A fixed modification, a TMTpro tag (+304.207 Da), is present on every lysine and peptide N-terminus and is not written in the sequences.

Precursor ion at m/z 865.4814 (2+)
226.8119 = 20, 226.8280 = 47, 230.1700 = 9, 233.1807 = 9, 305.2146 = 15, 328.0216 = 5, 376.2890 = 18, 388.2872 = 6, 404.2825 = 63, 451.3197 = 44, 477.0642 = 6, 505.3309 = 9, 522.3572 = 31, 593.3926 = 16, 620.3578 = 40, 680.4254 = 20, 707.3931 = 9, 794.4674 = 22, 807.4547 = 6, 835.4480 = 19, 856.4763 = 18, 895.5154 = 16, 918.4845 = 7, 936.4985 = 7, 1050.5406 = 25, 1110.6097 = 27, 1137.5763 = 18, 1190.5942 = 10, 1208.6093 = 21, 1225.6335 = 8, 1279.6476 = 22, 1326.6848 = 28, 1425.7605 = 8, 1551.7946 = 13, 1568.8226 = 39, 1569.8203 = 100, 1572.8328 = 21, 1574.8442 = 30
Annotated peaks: 451.3197: y1 | 522.3572: y2 | 593.3926: y3 | 680.4254: y4 | 794.4674: y5 | 895.5154: y6 | 1110.6097: y8 | 1225.6335: y9 | 1326.6848: y10 | 404.2825: b1 | 505.3309: b2 | 620.3578: b3 | 707.3931: b4 | 835.4480: b5 | 936.4985: b6 | 1050.5406: b7 | 1137.5763: b8 | 1208.6093: b9 | 1279.6476: b10 | 918.4845: b6-H2O | 1190.5942: b9-H2O | 376.2890: a1 | 807.4547: a5 | 856.4763: p-H2O(2+) | 305.2146: whole tag
Top hit: VTDSQTNSAAK
Chance of being right: 99%
Mods: only the fixed ones; Calculated mass: 1728.9503 Da; Mass error: -1.2 ppm; Explained intensity: 62%; Bonds covered: 10 of 10; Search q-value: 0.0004; Source protein: Peptidase M10 metallopeptidase domain-containing protein (Bd0277, Q6MR24); Residues: 95-105; Organism: Bdellovibrio bacteriovorus; Precursor neutral mass: 1728.948 Da; Order not shown by the fragments: none

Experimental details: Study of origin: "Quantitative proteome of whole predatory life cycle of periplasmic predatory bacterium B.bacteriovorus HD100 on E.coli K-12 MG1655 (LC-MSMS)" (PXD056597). The sample material stems from Bdellovibrio bacteriovorus HD100. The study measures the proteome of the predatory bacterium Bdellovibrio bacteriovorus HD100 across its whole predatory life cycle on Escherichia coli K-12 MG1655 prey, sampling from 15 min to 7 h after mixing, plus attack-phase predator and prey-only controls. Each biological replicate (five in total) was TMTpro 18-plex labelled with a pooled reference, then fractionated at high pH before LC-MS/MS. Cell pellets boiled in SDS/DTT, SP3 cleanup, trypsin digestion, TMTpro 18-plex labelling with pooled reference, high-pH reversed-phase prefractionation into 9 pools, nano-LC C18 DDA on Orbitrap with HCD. The digest was prepared with trypsin. What were the spectra measured on? Orbitrap Fusion Lumos.